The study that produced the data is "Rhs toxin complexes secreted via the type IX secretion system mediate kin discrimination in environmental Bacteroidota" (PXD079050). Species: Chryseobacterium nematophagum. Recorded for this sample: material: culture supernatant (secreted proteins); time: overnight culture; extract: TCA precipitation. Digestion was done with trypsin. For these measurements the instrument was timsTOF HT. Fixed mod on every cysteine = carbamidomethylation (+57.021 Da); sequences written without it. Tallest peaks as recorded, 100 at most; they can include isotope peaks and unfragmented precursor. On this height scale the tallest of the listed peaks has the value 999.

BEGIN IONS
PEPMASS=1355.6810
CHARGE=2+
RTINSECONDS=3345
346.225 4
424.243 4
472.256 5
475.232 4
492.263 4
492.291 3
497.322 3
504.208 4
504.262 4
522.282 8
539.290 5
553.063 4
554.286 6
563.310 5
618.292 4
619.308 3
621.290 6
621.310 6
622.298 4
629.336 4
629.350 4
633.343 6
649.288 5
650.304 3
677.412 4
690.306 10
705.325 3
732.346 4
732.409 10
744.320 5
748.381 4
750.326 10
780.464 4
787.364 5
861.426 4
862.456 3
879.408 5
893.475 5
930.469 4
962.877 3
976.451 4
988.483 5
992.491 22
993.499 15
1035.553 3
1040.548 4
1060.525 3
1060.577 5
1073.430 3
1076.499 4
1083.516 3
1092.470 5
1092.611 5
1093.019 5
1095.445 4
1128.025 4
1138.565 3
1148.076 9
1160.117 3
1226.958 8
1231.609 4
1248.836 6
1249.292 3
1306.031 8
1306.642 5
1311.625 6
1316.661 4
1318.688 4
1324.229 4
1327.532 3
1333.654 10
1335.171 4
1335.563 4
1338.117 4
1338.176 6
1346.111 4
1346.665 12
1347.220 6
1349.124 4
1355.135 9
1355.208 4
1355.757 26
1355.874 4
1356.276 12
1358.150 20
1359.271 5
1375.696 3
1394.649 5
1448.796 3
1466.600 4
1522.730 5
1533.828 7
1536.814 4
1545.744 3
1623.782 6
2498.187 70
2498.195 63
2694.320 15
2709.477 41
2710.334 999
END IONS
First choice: IVPFAGFEMPVQYSGVTEEHFAVR
Estimated probability: 60%
Competing matches: none close
Neutral mass: 2709.347 Da
Fragment assignments: y4 (492.291); y5 (629.350); b7 (732.409); y8 (988.483); b9 (992.491); b9 isotope (993.499); y19-NH3 2+ (1083.516); y11 (1231.609); b12 (1316.661); prec-H2O 2+ (1346.665); y12 (1394.649); y13 (1522.730); b15 (1623.782); y22 (2498.187); prec (2710.334)